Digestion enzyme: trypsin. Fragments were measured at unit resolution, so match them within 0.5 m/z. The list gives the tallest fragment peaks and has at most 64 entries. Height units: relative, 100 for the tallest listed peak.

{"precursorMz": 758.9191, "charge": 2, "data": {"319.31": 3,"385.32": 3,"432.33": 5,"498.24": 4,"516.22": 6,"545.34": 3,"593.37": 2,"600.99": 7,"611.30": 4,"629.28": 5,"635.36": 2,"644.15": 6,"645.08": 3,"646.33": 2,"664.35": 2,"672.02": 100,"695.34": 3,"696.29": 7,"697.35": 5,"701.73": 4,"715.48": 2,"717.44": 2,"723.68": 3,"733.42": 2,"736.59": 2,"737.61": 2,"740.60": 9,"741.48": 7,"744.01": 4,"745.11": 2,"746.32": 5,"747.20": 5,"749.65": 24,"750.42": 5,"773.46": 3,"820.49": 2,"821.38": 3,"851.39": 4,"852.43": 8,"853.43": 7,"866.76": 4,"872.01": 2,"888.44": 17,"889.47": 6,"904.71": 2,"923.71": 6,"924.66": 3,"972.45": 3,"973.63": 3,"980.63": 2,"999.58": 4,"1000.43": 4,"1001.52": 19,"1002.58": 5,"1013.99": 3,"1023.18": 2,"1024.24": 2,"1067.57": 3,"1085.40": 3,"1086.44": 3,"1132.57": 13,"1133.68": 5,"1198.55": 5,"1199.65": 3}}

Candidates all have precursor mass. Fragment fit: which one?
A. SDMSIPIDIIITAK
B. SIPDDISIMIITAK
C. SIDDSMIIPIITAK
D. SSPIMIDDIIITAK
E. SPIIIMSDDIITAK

Selected: D, SSPIMIDDIIITAK.

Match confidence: 99%
Fragment ions:
y4	432.33
b5-H2O	498.24
b5	516.22
y5	545.34
b6-H2O	611.30
b6	629.28
y12++	672.02
p-H2O++	749.65
y7	773.46
y8	888.44
y8 iso1	889.47
b9	972.45
y9	1001.52
y9 iso1	1002.58
b10-H2O	1067.57
b10	1085.40
y10	1132.57
y10 iso1	1133.68
b11	1198.55
b11 iso1	1199.65